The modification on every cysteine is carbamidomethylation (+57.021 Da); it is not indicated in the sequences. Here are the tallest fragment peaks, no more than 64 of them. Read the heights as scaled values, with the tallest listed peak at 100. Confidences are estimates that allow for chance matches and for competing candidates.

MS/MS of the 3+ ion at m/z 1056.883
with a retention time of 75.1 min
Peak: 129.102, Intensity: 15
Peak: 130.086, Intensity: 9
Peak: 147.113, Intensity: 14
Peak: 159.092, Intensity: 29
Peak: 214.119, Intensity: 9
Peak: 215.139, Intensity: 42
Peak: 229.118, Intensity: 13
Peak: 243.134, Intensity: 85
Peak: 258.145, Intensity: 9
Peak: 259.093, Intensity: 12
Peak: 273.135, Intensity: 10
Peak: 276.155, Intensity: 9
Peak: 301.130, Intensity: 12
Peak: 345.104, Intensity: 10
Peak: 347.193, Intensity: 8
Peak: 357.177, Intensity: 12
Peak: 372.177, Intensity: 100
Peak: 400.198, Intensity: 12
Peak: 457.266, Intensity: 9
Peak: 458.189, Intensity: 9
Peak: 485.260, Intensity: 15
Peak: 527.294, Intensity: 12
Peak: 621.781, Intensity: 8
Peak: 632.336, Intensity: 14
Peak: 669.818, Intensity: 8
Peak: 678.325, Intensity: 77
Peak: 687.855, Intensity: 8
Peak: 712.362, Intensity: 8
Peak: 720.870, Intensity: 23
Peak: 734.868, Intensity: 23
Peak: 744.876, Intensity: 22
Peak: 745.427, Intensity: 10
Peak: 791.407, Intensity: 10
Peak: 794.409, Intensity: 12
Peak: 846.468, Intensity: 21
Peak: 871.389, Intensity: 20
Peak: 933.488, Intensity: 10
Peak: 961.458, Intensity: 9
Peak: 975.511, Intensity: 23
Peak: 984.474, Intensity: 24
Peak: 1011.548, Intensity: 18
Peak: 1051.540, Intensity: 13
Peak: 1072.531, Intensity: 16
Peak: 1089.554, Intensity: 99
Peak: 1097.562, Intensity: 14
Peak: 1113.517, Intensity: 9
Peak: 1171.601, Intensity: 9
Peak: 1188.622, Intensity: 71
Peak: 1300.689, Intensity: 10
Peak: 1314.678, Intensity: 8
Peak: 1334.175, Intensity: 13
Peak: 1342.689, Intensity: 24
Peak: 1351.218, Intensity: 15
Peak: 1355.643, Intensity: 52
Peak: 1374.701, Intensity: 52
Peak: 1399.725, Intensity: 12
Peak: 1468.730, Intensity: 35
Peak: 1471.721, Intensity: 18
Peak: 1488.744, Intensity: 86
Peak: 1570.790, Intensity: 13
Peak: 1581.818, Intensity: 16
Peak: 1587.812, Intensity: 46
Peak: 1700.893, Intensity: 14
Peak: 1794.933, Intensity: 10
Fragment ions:
147.113: y1+
243.134: b2+
372.177: b3+
485.260: b4+
1011.548: b10+
1355.643: b13+
678.325: b13++
1468.730: b14+
734.868: b14++
1581.818: b15+
791.407: b15++
1794.933: b17+
129.102: y1-H2O+
130.086: y1-NH3+
669.818: b13-NH3++
215.139: a2+
457.266: a4+
214.119: internal VN
229.118: internal DI
259.093: internal EE
273.135: internal NW-CO
301.130: internal NW
345.104: internal NDD
357.177: internal EIGG
400.198: internal VNW
458.189: internal NDDI
159.092: immonium W
Top hit: LEEIGGGQKVNDDIIVNWVN[Deamidated]ETLREAKK
Estimated probability: 0.55
Could also be: LEEIGGGQKVNDDIIVN[Deamidated]WVNETLREAKK, probability 0.25; LEEIGGGQKVNDDIIVNWVNETLREAKK as its M+1 isotope, probability 0.10
From protein: Plastin-2 (LCP1, P13796); Species: Homo sapiens

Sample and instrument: Derived from Homo sapiens. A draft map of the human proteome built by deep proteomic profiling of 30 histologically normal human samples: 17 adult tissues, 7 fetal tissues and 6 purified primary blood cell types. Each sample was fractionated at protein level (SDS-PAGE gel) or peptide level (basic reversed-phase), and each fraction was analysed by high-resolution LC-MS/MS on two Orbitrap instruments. Fragmentation mode: HCD.